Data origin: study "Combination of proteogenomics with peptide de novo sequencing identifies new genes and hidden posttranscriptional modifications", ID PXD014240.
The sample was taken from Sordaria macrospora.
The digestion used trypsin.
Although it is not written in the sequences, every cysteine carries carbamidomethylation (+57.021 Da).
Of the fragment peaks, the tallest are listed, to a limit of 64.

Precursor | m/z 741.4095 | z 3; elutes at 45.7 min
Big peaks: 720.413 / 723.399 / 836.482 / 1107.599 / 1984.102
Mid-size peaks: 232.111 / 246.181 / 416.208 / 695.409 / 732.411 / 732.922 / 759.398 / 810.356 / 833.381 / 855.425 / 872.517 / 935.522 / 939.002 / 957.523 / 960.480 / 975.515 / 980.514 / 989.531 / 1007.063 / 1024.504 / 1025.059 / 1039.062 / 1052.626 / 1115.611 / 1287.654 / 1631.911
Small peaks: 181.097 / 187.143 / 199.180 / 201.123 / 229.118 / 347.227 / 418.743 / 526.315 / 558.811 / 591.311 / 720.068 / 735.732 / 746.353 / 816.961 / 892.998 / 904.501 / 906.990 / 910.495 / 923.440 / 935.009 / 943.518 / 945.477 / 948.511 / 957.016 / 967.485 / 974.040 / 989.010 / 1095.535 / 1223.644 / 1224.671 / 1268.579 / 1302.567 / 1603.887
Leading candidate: CVRPPIIVGDISRPAPM(ox)TVK
Assignment confidence: 0.90
Formula: C97H168N28O27S2; Calculated mass: 2221.2075 Da; Precursor mass error: -0.4 ppm; Bonds covered: 9 of 19; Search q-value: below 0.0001; Source protein: 5-methyltetrahydropteroyltriglutamate--homocysteine S-methyltransferase (SMACR_05345, A0A8S8ZWH3); Species: Sordaria macrospora; Observed mass: 2221.207 Da; Residues the ladder does not order: C1-R3, P4-I6, G9-D10, I11-R13, P14-A15, P16-M17, V19-K20
What each peak is:
- y2, 246.18
- y3, 347.23
- y5, 591.31
- y7, 759.40
- y10, 1115.61
- y12, 1287.65
- b3, 416.21
- b6, 723.40
- b7, 836.48
- b7^2, 418.74
- b10, 1107.60
- b13^2, 732.41
- b15, 1631.91
- b18^2, 989.01
- y7-CH4SO, 695.41
- b18-NH3^2, 980.51
- a2, 232.11
- p-NH3^3, 735.73